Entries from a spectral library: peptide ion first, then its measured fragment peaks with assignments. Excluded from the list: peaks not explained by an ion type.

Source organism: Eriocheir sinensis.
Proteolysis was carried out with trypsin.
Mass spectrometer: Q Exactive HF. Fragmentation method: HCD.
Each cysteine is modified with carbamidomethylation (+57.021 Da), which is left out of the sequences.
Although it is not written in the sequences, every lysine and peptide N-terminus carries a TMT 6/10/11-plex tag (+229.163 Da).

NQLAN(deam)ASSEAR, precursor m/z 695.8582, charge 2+
112.09	56	imm R-NH3
158.09	86	y1-NH3
175.12	313	y1
229.13	81	y2-NH3
230.17	265	cleaved tag
246.16	611	y2
316.22	50	a1
344.21	191	b1
444.28	77	a2
472.27	318	b2
549.26	36	y5
557.36	66	a3
585.35	219	b3
602.29	46	y6-H2O
620.30	999	y6
656.39	226	b4
686.85	137	parent-H2O²⁺
687.35	187	parent-NH3²⁺
717.32	40	y7-H2O
718.30	38	y7-NH3
735.33	203	y7
754.39	45	b5-NH3
771.42	556	b5
806.36	121	y8
842.46	92	b6
919.45	78	y9
929.48	36	b7
1047.51	48	y10
1145.56	143	b9
Conf.: 99%